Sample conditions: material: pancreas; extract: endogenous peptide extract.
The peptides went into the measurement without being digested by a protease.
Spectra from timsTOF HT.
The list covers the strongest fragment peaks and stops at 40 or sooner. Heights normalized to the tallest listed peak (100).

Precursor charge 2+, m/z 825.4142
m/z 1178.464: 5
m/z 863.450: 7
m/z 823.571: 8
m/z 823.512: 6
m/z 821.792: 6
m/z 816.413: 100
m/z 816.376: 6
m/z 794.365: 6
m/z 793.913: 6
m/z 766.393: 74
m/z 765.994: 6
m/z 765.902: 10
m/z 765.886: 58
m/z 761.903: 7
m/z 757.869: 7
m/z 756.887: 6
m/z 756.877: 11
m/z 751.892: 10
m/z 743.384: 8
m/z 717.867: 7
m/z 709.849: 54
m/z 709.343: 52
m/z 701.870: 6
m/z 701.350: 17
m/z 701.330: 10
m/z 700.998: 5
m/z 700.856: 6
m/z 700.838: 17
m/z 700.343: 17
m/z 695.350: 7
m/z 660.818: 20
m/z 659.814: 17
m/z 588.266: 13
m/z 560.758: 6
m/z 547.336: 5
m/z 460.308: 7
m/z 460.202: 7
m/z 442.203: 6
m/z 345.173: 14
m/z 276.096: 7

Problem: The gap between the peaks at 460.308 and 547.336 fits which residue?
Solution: A gap of 87.028 fits serine (S), residue mass 87.032.

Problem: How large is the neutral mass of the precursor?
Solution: With 1.00728 as the proton mass, (m/z − 1.00728) × 2 = 1648.814 Da.

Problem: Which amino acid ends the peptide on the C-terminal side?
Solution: That is threonine (T).

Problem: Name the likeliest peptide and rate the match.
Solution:
  ESKDQLSEDASKVIT, confident

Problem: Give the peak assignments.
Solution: 460.308 [y4], 547.336 [y5], 345.173 [b3], 460.202 [b4], 588.266 [b5], 701.350 [b6], 659.814 [b12++], 709.343 [b13++], 765.886 [b14++], 751.892 [y14-H2O++], 700.343 [b13-H2O++], 700.838 [b13-NH3++], 756.877 [b14-H2O++], 816.413 [precursor-H2O++], 709.849 [b13++ iso1], 766.393 [b14++ iso1]

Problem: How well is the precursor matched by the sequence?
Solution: The calculated m/z is 825.4151, so the error is -1.0 ppm.